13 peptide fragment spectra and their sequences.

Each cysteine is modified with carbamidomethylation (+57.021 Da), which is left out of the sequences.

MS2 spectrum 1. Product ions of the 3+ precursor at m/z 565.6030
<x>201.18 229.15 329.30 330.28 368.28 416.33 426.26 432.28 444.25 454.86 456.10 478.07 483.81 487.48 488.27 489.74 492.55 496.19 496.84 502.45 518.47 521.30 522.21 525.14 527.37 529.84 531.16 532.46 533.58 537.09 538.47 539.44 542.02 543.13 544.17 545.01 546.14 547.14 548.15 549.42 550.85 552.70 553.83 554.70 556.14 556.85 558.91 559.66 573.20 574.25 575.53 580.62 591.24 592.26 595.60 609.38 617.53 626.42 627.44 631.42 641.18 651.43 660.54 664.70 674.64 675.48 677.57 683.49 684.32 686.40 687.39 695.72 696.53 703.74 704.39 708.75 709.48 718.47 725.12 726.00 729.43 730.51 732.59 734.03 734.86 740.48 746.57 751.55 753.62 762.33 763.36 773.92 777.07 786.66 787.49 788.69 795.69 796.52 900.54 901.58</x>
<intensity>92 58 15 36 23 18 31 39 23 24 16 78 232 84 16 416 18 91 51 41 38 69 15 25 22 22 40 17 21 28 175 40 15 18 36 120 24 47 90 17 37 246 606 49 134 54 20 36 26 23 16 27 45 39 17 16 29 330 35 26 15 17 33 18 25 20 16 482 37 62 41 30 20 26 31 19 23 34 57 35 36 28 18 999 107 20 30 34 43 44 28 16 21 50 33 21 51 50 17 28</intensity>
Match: DLTNFIQM[+15.9949]HYSPGR (99%)
Share of listed intensity explained: 46%
Peak assignments: y(8) 2+ = 496.19, y(9) 2+ = 552.70, y(10) 2+ = 626.42, y(11) 2+ = 683.49, y(12) 2+ = 734.03, y(12) 3+ = 489.74, b(2) = 229.15, b(3) = 330.28, b(4) = 444.25, b(5) = 591.24, b(6) = 704.39, y(8)-H2O 2+ = 487.48, y(12)-H2O 3+ = 483.81, a(2) = 201.18

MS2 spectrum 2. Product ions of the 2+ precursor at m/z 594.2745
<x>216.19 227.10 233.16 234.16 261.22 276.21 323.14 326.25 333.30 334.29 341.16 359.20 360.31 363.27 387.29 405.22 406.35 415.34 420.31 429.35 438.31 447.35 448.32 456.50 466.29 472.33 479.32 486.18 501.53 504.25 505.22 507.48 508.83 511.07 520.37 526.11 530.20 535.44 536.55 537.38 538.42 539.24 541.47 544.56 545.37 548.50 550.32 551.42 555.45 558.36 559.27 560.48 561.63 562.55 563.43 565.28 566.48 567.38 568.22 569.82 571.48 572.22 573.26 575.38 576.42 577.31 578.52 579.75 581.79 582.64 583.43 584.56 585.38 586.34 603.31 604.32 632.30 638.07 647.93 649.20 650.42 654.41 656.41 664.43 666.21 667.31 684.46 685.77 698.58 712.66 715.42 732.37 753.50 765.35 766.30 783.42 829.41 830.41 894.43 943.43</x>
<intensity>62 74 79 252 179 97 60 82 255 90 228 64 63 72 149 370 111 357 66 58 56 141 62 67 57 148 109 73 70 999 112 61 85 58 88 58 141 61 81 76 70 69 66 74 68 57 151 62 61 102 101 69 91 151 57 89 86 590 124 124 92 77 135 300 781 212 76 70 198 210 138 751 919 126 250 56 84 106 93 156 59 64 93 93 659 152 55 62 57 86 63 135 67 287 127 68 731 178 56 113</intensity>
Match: EDNPEVVEEK (99%)
Share of listed intensity explained: 40%
Peak assignments: y(2) = 276.21, y(3) = 405.22, y(4) = 504.25, y(5) = 603.31, y(6) = 732.37, y(7) = 829.41, y(7) 2+ = 415.34, y(8) = 943.43, y(8) 2+ = 472.33, b(3) = 359.20, b(7) = 783.42, y(6)-NH3 = 715.42, b(2)-H2O = 227.10, b(3)-H2O = 341.16, b(6)-H2O = 666.21, b(7)-H2O = 765.35, b(8)-H2O = 894.43, prec-H2O 2+ = 585.38, y(3) M+1 = 406.35, y(4) M+1 = 505.22, y(5) M+1 = 604.32, b(6)-H2O M+1 = 667.31, y(7) M+1 = 830.41

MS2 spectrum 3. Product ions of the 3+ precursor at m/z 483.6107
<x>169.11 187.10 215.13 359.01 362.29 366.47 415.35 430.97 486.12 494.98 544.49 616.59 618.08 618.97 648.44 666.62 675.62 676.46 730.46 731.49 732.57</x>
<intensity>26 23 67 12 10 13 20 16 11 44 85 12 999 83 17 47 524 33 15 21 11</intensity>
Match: VDFVQMLDILKK (99%)
Share of listed intensity explained: 86%
Peak assignments: y(8) 2+ = 494.98, y(9) 2+ = 544.49, y(10) 2+ = 618.08, y(11) 2+ = 675.62, b(2) = 215.13, y(11)-H2O 2+ = 666.62, a(2) = 187.10

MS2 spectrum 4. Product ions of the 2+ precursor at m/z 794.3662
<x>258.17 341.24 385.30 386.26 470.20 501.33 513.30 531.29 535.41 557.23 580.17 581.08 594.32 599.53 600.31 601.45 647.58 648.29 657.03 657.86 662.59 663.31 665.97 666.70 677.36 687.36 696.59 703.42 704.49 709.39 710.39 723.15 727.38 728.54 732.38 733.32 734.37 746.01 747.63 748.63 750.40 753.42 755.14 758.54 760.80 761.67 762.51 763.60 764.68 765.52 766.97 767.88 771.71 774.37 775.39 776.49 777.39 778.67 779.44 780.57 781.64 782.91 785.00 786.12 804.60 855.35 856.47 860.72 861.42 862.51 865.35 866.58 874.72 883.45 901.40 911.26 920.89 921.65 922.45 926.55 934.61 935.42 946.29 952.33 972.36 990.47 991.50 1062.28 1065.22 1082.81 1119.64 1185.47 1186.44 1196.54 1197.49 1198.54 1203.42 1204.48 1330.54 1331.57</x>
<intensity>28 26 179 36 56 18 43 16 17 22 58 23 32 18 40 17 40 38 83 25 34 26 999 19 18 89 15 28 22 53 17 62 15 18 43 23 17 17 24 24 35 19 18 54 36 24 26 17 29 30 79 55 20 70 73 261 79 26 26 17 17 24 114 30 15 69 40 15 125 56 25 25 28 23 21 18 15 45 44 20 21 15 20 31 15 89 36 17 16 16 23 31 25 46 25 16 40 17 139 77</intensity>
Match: EQPNEESSSSQPLR (99%)
Share of listed intensity explained: 52%
Protein match: Pyrroline-5-carboxylate reductase (CGI_10003622, K1QJ39)
Protein positions: 292-305
Taxon: Magallana gigas
Peak assignments: y(3) = 385.30, y(4) = 513.30, y(5) = 600.31, y(6) = 687.36, y(7) = 774.37, y(8) = 861.42, y(9) = 990.47, y(10) = 1119.64, y(12) = 1330.54, y(12) 2+ = 665.97, b(2) = 258.17, b(8) = 901.40, b(11) = 1203.42, y(12)-H2O 2+ = 657.03, b(5)-H2O = 580.17, b(6)-H2O = 709.39, b(11)-H2O = 1185.47, prec-H2O 2+ = 785.00, y(3) M+1 = 386.26, b(5)-H2O M+1 = 581.08, y(5) M+1 = 601.45, b(6)-H2O M+1 = 710.39, y(8) M+1 = 862.51, y(9) M+1 = 991.50, b(11) M+1 = 1204.48, y(12) M+1 = 1331.57

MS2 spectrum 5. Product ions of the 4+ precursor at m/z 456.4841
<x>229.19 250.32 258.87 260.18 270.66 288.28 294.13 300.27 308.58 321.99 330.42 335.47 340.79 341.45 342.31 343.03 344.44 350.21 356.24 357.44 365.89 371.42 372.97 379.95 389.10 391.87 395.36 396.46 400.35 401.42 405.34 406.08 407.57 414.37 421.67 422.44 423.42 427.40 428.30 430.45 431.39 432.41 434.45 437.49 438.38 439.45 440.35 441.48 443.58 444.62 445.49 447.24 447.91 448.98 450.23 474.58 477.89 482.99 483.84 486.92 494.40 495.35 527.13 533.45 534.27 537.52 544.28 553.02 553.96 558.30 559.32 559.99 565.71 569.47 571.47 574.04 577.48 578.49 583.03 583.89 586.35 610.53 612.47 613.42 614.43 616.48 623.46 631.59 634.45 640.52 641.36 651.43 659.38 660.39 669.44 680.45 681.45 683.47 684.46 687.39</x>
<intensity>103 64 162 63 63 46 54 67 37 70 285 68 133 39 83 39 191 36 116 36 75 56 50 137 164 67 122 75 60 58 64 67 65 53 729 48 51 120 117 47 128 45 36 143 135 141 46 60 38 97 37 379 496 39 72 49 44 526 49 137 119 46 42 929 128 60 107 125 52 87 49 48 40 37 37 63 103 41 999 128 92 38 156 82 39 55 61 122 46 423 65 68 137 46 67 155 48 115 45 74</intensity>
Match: KMGNIDVTFEEHFKK (99%)
Share of listed intensity explained: 32%
Protein match: EF-hand domain-containing protein (A0A8W8MDN1)
Protein positions: 39-53
Taxon: Magallana gigas
Peak assignments: y(7) 2+ = 482.99, y(8) 2+ = 533.45, y(9) 2+ = 583.03, y(10) 2+ = 640.52, b(2) = 260.18, b(4) = 431.39, b(5) = 544.28, b(6) = 659.38, b(6) 2+ = 330.42, b(7) 2+ = 379.95, b(4) M+1 = 432.41, b(6) M+1 = 660.39

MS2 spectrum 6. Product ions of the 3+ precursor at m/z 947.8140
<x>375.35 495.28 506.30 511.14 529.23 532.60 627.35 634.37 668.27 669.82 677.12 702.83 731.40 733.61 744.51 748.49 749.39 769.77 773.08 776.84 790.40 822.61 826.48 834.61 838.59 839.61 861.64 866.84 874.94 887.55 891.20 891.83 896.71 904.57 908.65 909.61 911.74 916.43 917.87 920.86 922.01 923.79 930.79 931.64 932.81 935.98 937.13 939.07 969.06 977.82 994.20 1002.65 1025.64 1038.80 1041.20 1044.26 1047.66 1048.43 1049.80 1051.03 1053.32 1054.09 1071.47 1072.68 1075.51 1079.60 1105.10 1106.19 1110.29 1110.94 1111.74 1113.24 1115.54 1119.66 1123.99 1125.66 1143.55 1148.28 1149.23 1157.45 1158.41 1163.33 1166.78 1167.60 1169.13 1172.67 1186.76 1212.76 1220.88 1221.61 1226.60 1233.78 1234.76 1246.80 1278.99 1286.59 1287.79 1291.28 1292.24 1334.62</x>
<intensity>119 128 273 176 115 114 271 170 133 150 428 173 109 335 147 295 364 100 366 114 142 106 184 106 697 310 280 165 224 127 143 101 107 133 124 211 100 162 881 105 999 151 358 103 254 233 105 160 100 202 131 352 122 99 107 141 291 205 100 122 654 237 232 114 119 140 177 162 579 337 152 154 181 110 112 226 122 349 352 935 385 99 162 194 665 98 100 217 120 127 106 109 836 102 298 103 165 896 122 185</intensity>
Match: TGELQPLVASLQVEEEEQLNQMLSR (99%)
Share of listed intensity explained: 19%
Peak assignments: y(3) = 375.35, y(4) = 506.30, y(5) = 634.37, y(6) = 748.49, y(7) = 861.64, y(15) 2+ = 923.79, y(17) 2+ = 1002.65, y(20) 2+ = 1157.45, b(5) = 529.23, b(8) = 838.59, b(9) = 909.61, b(14) 2+ = 733.61, b(19) 2+ = 1047.66, b(8) M+1 = 839.61

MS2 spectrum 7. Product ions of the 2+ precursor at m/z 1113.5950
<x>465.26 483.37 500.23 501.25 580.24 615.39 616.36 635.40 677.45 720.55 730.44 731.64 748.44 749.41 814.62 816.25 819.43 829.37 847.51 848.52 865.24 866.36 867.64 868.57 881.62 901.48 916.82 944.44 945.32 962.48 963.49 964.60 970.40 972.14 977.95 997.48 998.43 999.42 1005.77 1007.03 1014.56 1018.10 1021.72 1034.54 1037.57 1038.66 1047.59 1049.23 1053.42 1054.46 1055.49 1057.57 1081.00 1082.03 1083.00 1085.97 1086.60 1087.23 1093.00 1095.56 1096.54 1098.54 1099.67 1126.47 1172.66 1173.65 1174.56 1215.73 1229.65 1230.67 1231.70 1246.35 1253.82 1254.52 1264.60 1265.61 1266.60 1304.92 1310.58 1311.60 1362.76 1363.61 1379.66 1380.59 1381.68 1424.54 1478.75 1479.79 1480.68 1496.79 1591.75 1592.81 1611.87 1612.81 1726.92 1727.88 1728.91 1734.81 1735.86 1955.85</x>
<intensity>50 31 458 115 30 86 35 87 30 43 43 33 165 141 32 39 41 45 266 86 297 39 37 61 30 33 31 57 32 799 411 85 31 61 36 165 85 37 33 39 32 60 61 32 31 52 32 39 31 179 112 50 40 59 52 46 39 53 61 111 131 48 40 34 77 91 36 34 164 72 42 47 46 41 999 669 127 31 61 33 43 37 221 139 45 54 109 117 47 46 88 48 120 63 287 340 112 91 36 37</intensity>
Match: LGLVDHLVDPLGPGIDDPEVR (99%)
Share of listed intensity explained: 71%
Peak assignments: y(4) = 500.23, y(5) = 615.39, y(9) = 997.48, y(10) = 1054.46, y(12) = 1264.60, y(13) = 1379.66, y(14) = 1478.75, y(15) = 1591.75, y(16) = 1728.91, y(16) 2+ = 865.24, y(18) 2+ = 972.14, b(6) = 635.40, b(7) = 748.44, b(8) = 847.51, b(9) = 962.48, b(11) = 1172.66, b(12) = 1229.65, b(15) = 1496.79, b(16) = 1611.87, b(17) = 1726.92, y(10)-NH3 = 1037.57, b(9)-H2O = 944.44, b(15)-NH3 = 1479.79, a(8) = 819.43, y(4) M+1 = 501.25, y(5) M+1 = 616.36, b(8) M+1 = 848.52, b(9)-H2O M+1 = 945.32, b(9) M+1 = 963.49, y(9) M+1 = 998.43, y(10) M+1 = 1055.49, b(12) M+1 = 1230.67, y(12) M+1 = 1265.61, y(13) M+1 = 1380.59, b(15)-NH3 M+1 = 1480.68, y(15) M+1 = 1592.81, b(16) M+1 = 1612.81, b(17) M+1 = 1727.88

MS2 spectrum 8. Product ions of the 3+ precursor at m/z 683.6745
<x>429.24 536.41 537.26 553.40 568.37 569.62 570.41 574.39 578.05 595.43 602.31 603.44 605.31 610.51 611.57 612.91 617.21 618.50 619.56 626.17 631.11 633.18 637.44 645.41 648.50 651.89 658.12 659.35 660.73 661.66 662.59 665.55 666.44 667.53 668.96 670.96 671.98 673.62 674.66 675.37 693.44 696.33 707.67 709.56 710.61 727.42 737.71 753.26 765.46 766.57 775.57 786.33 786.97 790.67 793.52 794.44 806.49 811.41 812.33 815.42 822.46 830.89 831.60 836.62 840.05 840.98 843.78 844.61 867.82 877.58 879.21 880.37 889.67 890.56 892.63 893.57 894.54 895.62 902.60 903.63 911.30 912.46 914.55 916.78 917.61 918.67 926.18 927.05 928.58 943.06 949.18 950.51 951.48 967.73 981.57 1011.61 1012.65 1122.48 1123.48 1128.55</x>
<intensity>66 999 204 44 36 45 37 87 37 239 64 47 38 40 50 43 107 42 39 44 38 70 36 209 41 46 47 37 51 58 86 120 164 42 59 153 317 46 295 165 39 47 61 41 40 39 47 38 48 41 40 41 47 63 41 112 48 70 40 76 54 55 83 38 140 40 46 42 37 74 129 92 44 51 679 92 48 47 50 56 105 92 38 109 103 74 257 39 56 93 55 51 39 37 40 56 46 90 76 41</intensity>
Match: VVTAPQIADLETDSDM[+15.9949]TVK (90%)
Share of listed intensity explained: 10%
Peak assignments: y(6) = 696.33, y(7) = 811.41, y(12) 2+ = 670.96, y(15) 2+ = 840.05, y(17) 2+ = 926.18, b(7) = 709.56, b(18)-H2O 2+ = 943.06, y(7) M+1 = 812.33

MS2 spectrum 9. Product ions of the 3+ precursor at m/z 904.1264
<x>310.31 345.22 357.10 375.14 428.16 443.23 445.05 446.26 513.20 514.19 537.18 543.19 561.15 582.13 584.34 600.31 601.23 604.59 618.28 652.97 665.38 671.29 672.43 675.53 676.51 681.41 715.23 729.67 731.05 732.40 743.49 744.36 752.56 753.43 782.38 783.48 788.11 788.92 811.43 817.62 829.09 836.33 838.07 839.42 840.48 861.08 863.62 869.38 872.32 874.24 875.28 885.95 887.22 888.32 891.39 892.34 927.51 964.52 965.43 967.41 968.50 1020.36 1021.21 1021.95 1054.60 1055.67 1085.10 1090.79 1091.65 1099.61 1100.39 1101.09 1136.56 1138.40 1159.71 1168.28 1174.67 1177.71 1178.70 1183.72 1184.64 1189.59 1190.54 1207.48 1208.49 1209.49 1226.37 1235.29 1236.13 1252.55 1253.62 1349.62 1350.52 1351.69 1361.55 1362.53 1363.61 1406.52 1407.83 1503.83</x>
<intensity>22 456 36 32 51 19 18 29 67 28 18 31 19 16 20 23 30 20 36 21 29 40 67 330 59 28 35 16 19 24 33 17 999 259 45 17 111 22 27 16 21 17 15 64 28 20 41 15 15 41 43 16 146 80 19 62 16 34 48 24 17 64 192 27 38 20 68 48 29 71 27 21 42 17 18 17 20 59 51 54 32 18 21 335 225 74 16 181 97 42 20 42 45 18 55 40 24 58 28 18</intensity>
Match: LQDGEKPPVGDAPGPPTSQGPTAPAPTK (99%)
Share of listed intensity explained: 59%
Peak assignments: y(3) = 345.22, y(5) = 513.20, y(6) = 584.34, y(8) = 782.38, y(9) = 839.42, y(10) = 967.41, y(11) = 1054.60, y(13) = 1252.55, y(14) = 1349.62, y(14) 2+ = 675.53, y(15) = 1406.52, y(16) 2+ = 752.56, y(17) 2+ = 788.11, y(25) 2+ = 1177.71, y(26) 2+ = 1235.29, b(3) = 357.10, b(5) = 543.19, b(6) = 671.29, b(9) = 964.52, b(11) = 1136.56, b(12) = 1207.48, b(14) = 1361.55, b(14) 2+ = 681.41, b(23) 2+ = 1099.61, b(25) 2+ = 1183.72, y(5) M+1 = 514.19, y(8) M+1 = 783.48, y(9) M+1 = 840.48, y(10) M+1 = 968.50, y(11) M+1 = 1055.67, b(12) M+1 = 1208.49, y(13) M+1 = 1253.62, y(14) M+1 = 1350.52, b(14) M+1 = 1362.53

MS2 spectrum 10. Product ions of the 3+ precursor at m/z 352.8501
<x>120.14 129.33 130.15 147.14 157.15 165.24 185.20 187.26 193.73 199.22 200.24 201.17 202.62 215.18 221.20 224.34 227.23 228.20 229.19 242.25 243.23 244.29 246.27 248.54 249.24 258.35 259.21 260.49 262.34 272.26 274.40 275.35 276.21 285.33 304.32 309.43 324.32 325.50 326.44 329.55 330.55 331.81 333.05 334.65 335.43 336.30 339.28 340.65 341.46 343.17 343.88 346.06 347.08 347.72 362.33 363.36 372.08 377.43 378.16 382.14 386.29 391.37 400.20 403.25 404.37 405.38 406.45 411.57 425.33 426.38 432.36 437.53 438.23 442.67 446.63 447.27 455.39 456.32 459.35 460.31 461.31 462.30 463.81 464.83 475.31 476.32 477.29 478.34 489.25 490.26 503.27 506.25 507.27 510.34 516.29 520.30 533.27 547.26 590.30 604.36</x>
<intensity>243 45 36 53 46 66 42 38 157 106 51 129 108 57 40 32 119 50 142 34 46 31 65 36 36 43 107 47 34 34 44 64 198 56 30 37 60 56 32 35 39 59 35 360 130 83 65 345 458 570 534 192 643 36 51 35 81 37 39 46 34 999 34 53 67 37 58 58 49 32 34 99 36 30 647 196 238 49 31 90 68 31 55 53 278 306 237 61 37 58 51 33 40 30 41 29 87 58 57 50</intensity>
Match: FQTFEEKK (99%)
Share of listed intensity explained: 26%
Peak assignments: y(1) = 147.14, y(3) 2+ = 202.62, y(4) = 533.27, y(5) 2+ = 340.65, y(6) 2+ = 391.37, y(7) 2+ = 455.39, b(2) = 276.21, prec-H2O 3+ = 347.08, imm(F) = 120.14

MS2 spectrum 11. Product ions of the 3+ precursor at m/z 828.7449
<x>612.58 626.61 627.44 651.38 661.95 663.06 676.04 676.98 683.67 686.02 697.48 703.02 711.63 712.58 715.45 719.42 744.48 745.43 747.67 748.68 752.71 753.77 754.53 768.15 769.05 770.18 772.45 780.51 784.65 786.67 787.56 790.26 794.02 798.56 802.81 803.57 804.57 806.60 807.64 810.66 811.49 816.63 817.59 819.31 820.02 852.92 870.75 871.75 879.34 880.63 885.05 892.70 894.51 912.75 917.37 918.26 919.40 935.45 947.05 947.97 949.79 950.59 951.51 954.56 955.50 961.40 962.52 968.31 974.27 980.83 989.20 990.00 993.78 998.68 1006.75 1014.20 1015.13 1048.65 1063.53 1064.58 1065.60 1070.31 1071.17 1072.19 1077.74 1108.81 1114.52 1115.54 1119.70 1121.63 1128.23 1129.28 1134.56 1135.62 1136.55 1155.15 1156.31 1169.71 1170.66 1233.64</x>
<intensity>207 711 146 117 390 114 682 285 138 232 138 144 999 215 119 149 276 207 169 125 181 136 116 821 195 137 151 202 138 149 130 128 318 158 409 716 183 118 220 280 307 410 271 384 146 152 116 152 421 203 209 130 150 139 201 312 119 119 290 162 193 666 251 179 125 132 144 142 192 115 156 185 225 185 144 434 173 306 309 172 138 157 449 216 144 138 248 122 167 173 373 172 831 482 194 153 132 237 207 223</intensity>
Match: IRDDLMPLCHVALAVETCGWK (99%)
Share of listed intensity explained: 37%
Peak assignments: y(5) = 651.38, y(7) = 879.34, y(8) = 950.59, y(9) = 1063.53, y(10) = 1134.56, y(11) = 1233.64, y(12) 2+ = 686.02, b(6) = 744.48, b(8) = 954.56, b(9) = 1114.52, b(10) 2+ = 626.61, b(11) 2+ = 676.04, b(12) 2+ = 711.63, b(13) 2+ = 768.15, b(14) 2+ = 803.57, b(15) 2+ = 852.92, b(20) 2+ = 1169.71, y(8) M+1 = 951.51, b(8) M+1 = 955.50, y(9) M+1 = 1064.58, b(9) M+1 = 1115.54, y(10) M+1 = 1135.62

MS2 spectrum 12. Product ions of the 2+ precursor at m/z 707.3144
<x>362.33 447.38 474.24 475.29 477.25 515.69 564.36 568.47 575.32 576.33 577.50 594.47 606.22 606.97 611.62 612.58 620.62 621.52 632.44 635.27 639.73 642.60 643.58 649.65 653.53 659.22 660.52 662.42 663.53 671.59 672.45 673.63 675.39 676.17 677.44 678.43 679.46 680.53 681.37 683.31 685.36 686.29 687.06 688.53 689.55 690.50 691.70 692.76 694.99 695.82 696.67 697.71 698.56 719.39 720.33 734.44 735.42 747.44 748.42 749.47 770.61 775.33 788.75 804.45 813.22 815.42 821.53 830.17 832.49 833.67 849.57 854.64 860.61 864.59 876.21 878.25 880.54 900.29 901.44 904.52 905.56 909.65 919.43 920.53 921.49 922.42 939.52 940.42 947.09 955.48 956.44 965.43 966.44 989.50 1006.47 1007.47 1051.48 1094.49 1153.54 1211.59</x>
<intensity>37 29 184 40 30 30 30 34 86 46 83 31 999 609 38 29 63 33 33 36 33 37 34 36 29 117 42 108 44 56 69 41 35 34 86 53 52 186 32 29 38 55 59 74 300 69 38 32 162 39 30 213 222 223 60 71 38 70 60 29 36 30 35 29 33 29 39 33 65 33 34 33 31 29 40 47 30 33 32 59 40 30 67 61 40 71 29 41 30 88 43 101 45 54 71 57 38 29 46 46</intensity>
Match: EMFSSLGSTPDDK (99%)
Share of listed intensity explained: 25%
Peak assignments: y(4) = 474.24, y(5) = 575.32, y(6) = 662.42, y(7) = 719.39, y(8) = 832.49, y(9) = 919.43, y(10) = 1006.47, y(11) = 1153.54, y(11) 2+ = 577.50, b(9) = 940.42, y(8)-NH3 = 815.42, y(10)-NH3 = 989.50, b(4)-H2O = 477.25, b(6)-H2O = 677.44, b(7)-H2O = 734.44, b(9)-H2O = 922.42, prec-H2O 2+ = 698.56, y(4) M+1 = 475.29, y(6) M+1 = 663.53, y(7) M+1 = 720.33, b(7)-H2O M+1 = 735.42, y(8) M+1 = 833.67, y(10) M+1 = 1007.47

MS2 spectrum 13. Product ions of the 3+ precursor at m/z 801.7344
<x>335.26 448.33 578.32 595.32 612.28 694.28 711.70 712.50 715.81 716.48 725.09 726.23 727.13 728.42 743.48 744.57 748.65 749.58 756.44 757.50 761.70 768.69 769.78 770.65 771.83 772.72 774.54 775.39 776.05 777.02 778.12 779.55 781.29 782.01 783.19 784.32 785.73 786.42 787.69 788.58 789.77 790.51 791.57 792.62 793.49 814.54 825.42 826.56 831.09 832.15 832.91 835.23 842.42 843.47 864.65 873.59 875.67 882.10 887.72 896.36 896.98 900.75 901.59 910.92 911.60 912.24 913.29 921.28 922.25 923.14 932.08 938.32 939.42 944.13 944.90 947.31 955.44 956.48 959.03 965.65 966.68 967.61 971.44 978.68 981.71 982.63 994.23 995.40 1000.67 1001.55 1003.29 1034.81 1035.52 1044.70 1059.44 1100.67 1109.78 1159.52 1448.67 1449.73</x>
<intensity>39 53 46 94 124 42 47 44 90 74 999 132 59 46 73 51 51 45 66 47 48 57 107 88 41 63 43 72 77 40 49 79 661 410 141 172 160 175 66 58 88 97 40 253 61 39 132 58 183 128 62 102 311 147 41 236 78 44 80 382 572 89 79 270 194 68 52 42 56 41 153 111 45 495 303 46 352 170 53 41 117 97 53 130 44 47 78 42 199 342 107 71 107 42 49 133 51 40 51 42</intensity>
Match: NANVAAAMVLPGCQDTGTAIIMGK (90%)
Share of listed intensity explained: 39%
Peak assignments: y(3) = 335.26, y(4) = 448.33, y(8) = 790.51, y(14) = 1448.67, y(14) 2+ = 725.09, y(15) 2+ = 781.29, y(16) 2+ = 831.09, y(17) 2+ = 896.36, y(18) 2+ = 932.08, y(20) 2+ = 1003.29, b(7) = 612.28, b(8) = 743.48, b(9) = 842.42, b(10) = 955.44, b(20) 2+ = 978.68, y(9)-H2O = 873.59, y(14)-H2O 2+ = 715.81, b(7)-NH3 = 595.32, b(9)-NH3 = 825.42, b(22) 2+ or y(22)-H2O 2+ = 1100.67, y(8) M+1 = 791.57, b(9)-NH3 M+1 = 826.56, b(9) M+1 = 843.47, b(10) M+1 = 956.48, y(14) M+1 = 1449.73

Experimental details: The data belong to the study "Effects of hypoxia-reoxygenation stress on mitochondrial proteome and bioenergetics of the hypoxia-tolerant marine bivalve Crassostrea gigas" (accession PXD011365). The sample material stems from Magallana gigas. The protease here was trypsin. MS2 resolution: low (0.5 m/z tolerance).